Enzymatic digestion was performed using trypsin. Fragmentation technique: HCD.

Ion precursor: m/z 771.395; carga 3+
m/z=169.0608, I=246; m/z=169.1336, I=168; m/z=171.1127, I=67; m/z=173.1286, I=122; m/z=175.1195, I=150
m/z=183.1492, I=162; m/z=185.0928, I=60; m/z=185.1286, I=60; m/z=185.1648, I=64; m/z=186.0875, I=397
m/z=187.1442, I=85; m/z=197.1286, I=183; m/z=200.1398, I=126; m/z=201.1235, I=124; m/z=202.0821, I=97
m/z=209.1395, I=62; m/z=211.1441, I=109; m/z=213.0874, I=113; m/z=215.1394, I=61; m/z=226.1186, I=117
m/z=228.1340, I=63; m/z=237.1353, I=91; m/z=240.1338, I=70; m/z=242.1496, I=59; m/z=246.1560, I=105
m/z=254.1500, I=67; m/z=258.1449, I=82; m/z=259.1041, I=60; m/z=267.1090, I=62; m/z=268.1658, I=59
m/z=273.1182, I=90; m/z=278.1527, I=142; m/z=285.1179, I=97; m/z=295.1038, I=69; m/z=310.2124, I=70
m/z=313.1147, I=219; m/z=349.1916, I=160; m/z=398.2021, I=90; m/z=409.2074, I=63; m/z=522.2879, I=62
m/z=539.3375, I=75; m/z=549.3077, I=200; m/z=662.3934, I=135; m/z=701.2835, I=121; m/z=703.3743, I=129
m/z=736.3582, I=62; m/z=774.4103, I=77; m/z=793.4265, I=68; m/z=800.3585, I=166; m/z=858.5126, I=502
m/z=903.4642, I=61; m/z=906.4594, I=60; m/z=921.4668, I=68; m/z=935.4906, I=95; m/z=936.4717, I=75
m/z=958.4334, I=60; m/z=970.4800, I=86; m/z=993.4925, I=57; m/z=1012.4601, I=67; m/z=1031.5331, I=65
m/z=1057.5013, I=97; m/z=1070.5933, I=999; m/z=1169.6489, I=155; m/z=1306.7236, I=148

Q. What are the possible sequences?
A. ANSGLSM[Oxidation]ESIHVPDPVISIAMK
How sure: very strong
Also possible: nothing close

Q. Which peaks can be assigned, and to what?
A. 169.0608 b2-NH3, 169.1336 internal VP-CO, 171.1127 internal GL, 173.1286 internal LS-CO, 185.0928 internal PD-CO, 185.1286 internal IA, 186.0875 b2, 197.1286 internal VP, 201.1235 internal LS, 202.0821 internal NS, 209.1395 internal HV-CO, 213.0874 internal PD, 237.1353 internal HV, 240.1338 internal SGL-H2O, 258.1449 internal SGL, 259.1041 internal NSG, 273.1182 b3, 278.1527 y2, 310.2124 internal PVI, 313.1147 b4-NH3, 349.1916 y3, 409.2074 internal VPDP, 549.3077 y5, 662.3934 y6, 858.5126 y8, 1070.5933 y10, 1169.6489 y11, 1306.7236 y12

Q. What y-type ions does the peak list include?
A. y2, y3, y5, y6, y8, y10, y11 and y12.

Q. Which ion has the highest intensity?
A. Ion: y10. m/z: 1070.5933. Corresponds to the last 10 residues (PDPVISIAMK), charge 1+.

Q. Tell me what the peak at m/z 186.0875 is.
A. The peak at m/z 186.0875 is the ion b2, which here means the first 2 residues (AN), charge 1+.